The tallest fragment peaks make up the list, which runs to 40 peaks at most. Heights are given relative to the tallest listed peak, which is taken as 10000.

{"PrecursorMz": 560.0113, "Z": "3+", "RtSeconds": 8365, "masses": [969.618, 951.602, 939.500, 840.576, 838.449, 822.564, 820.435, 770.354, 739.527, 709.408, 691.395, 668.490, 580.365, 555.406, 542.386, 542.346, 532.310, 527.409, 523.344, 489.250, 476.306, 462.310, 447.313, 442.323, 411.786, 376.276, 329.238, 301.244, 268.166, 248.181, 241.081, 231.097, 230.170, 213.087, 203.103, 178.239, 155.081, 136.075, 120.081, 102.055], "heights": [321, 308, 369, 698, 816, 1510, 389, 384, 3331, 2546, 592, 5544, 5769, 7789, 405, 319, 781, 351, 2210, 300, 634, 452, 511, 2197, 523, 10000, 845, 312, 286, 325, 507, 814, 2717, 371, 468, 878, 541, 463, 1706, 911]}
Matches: {"(tmt)-VLLIATEEGFK(tmt)": 0.99}
PTMs: a TMT 6/10/11-plex tag on the N-terminus and a TMT 6/10/11-plex tag on K11
Monoisotopic mass: 1677.0119 Da
Precursor error: +0.1 ppm
Share of listed intensity explained: 88%
Backbone bonds with an ion: 10 of 10
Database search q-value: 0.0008
Protein match: Galectin (A0ABI8AAP9)
Residues: 92-102
Protein's organism: Felis catus
Measured neutral mass: 1677.012 Da
Cleavage: one end was not made by the enzyme
Stretches of unproven order: none
Marked peaks: y1 376.28, y2 523.34, y3 580.37, y4 709.41, y5 838.45, y6 939.50, b1 329.24, b2 442.32, b3 555.41, b4 668.49, b5 739.53, b6 840.58, b7 969.62, y4-H2O 691.40, y5-H2O 820.44, b6-H2O 822.56, b7-H2O 951.60, a1 301.24, a3 527.41, internal-TE-CO 203.10, internal-TE-H2O 213.09, internal-TE 231.10, Imm-E 102.06, Imm-F 120.08, tag ion 230.17

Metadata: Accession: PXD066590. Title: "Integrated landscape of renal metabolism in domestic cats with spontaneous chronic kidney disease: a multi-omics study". The sample originates from Felis catus. Recorded for this sample: material: kidney medulla. The digesting enzyme was trypsin. The instrument used was Orbitrap Fusion Lumos.